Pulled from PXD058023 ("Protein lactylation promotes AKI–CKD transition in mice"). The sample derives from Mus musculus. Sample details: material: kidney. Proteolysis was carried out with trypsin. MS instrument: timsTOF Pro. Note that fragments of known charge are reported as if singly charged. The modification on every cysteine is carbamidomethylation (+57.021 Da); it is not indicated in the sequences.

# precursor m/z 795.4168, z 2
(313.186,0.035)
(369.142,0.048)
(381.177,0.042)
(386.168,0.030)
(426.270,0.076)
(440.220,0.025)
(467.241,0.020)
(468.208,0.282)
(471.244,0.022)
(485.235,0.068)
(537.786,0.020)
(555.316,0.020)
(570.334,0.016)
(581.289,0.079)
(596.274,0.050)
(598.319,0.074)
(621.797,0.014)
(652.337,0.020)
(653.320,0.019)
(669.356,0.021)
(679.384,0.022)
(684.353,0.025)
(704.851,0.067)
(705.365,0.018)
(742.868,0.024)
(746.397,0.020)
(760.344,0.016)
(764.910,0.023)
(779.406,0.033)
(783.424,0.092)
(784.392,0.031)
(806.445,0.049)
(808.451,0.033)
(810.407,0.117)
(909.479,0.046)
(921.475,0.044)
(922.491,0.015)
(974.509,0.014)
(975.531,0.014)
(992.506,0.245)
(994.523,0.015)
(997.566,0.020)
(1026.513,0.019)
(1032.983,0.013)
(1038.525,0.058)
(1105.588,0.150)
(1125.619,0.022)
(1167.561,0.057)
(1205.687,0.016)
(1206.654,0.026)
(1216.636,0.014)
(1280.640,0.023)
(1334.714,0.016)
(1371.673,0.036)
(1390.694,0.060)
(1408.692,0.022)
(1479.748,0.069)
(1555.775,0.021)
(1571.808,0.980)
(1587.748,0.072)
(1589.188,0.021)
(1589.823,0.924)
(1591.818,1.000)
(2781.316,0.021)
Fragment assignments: 1589.823 = prec | 468.208 = b4-NH3 | 992.506 = y8 | 1105.588 = y9 | 581.289 = b5-NH3 | 598.319 = b5 | 485.235 = b4 | 806.445 = y6 | 369.142 = b3-NH3 | 921.475 = y7 | 784.392 = b7 | 386.168 = b3 | 669.356 = b6 | 652.337 = b6-NH3 | 974.509 = y8-H2O
Shortlist:
1. QQEVIADKQMSVK(hib) (long shot, 20%)
2. QQEVIADK(hib)QMSVK (long shot, 15%)
3. anything else (likely, 65%)
Precursor neutral mass: 1588.819 Da